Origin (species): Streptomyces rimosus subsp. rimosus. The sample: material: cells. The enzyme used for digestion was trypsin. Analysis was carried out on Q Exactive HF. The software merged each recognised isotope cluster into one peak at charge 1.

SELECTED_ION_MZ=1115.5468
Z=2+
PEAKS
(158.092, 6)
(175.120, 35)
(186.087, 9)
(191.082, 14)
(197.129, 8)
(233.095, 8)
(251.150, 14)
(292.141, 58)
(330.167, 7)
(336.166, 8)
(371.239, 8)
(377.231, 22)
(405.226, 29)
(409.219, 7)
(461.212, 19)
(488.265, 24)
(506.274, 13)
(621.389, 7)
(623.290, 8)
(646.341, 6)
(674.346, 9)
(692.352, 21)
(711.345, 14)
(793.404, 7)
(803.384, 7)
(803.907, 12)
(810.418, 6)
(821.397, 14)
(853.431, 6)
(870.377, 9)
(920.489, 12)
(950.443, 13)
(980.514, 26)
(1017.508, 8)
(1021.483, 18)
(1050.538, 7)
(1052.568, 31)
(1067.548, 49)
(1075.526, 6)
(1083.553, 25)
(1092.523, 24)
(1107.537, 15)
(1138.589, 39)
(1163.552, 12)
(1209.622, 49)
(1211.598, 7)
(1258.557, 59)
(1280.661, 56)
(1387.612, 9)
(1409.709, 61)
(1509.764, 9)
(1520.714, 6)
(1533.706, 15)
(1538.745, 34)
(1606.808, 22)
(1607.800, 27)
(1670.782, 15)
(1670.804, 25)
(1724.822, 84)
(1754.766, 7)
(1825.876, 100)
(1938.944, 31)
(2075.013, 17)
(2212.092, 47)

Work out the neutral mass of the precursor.
A neutral mass of 2229.079 Da follows from (m/z − 1.00728) × 2.

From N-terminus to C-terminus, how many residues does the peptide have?
Length: 21 residues.

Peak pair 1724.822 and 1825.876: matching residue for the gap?
For a gap of 101.054, the match is threonine (T), with residue mass 101.048.

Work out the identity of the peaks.
y1-NH3: 158.092
y1: 175.120
internal HL: 251.150
b3: 292.141
a4: 377.231
b4: 405.226
y3: 409.219
b5-H2O: 488.265
b5: 506.274
b6-H2O: 674.346
b6: 692.352
y6: 711.345
a7: 793.404
b7-H2O: 803.384
y7: 810.418
b7: 821.397
b8: 950.443
y9: 980.514
b9: 1021.483
y10-NH3: 1050.538
y10: 1067.548
b10: 1092.523
y11: 1138.589
b11: 1163.552
y12: 1209.622
y13: 1280.661
y14: 1409.709
y15: 1538.745
y16: 1724.822
y17: 1825.876
y18: 1938.944

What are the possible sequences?
PGHLTWEEAAASGLVNSTAYR - 0.99

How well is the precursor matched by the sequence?
Computed m/z 1115.5480, giving -1.1 ppm error.